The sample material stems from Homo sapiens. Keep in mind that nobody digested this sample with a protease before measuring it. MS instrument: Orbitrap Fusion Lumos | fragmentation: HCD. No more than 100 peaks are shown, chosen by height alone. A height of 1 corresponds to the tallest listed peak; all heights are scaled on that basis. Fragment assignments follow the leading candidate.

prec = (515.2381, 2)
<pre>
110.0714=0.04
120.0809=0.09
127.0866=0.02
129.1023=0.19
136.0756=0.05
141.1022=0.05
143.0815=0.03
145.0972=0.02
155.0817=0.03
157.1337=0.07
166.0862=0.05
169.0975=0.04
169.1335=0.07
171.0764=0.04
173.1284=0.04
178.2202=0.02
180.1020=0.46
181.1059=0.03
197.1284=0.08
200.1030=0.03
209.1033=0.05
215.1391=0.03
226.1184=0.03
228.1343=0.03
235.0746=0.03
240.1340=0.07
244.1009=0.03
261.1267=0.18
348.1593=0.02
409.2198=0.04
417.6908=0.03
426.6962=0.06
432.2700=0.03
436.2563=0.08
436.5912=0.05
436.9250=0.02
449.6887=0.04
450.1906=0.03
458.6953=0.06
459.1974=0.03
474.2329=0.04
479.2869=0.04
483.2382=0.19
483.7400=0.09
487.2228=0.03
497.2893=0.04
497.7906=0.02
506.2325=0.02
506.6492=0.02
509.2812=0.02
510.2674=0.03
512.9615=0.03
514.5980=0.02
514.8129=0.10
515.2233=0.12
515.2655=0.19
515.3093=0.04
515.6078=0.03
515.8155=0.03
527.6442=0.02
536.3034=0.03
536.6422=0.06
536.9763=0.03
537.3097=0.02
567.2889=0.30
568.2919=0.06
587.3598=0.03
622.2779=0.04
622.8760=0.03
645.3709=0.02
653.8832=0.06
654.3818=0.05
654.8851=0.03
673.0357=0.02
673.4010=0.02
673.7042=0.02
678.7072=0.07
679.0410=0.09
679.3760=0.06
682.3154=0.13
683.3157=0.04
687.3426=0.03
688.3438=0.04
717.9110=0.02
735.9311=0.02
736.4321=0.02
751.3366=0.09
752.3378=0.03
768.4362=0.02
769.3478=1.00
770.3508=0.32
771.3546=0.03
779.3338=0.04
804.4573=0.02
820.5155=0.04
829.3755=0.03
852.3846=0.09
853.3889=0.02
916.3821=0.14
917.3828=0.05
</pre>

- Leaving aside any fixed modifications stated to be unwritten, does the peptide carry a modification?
  Yes, as follows: oxidation on M2.

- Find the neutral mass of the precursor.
  From (m/z − 1.00728) × 2 we get 1028.462 Da.

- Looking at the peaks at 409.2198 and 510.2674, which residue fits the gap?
  It works out to 101.0476, which fits threonine (T) (residue mass 101.0477).

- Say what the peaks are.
  166.0862 -> y1, 409.2198 -> y3, 510.2674 -> y4, 567.2889 -> y5, 682.3154 -> y6, 769.3478 -> y7, 916.3821 -> y8, 458.6953 -> y8 2+, 261.1267 -> b2, 348.1593 -> b3, 751.3366 -> y7-H2O, 852.3846 -> y8-CH4SO, 426.6962 -> y8-CH4SO 2+, 449.6887 -> y8-H2O 2+, 197.1284 -> b2-CH4SO, 483.2382 -> p-CH4SO 2+, 506.2325 -> p-H2O 2+, 120.0809 -> imm(F), 450.1906 -> y8-H2O 2+ 13C, 459.1974 -> y8 2+ 13C, 483.7400 -> p-CH4SO 2+ 13C, 568.2919 -> y5 13C, 683.3157 -> y6 13C, 752.3378 -> y7-H2O 13C, 770.3508 -> y7 13C, 771.3546 -> y7 13C2, 853.3889 -> y8-CH4SO 13C, 917.3828 -> y8 13C

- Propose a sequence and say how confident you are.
  1) LM[Oxidation]SDGTSRF (99%)

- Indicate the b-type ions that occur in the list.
  b2 and b3.

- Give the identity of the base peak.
  The signal at m/z 769.3478 corresponds to y7, namely the last 7 residues (SDGTSRF), charge 1+.

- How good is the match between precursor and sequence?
  Against the calculated m/z of 515.2371, the error is +1.9 ppm.

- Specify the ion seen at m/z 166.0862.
  m/z 166.0862 = y1; the last residue (F), charge 1+.